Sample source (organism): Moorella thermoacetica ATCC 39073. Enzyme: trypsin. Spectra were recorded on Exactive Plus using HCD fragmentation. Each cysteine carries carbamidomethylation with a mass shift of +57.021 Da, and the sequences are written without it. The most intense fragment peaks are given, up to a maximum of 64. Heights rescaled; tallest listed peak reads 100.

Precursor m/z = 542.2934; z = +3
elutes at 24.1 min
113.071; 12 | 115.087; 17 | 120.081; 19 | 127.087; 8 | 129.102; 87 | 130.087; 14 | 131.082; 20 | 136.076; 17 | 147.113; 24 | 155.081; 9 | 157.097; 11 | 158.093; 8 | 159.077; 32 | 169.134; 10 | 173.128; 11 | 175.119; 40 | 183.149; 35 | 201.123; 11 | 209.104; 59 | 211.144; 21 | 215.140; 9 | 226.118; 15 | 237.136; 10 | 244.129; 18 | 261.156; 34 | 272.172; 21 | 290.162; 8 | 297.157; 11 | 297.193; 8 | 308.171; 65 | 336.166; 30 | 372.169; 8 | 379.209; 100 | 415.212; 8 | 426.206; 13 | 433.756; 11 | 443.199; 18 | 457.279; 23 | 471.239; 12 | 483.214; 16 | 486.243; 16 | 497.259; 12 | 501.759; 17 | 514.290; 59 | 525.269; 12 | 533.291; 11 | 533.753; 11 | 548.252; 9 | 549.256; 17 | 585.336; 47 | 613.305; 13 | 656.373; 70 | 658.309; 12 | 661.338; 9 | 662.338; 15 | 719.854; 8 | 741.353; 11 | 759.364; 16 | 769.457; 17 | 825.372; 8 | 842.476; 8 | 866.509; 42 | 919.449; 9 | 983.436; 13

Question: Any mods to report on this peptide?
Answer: None.

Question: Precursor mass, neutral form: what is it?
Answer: Multiplying (m/z − 1.00728) by 3 gives a neutral mass of 1623.858 Da.

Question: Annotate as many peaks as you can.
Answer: {"y1 +K": 147.113, "y2 +N": 261.156, "y2(2+)": 131.082, "y4 +PV": 457.279, "y6 +AG": 585.336, "y7 +A": 656.373, "y8 +L": 769.457, "y9 +P": 866.509, "y9(2+)": 433.756, "b2 +TG": 159.077, "b6": 658.309, "b7 +T": 759.364, "y1-H2O": 129.102, "y1-NH3": 130.087, "y2-NH3": 244.129, "b7-H2O": 741.353, "internal AGP": 226.118, "internal AAGP": 297.157}

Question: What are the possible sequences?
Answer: TGDKQQTPLAAGPVNK
Estimated confidence: 0.99
Close rivals: -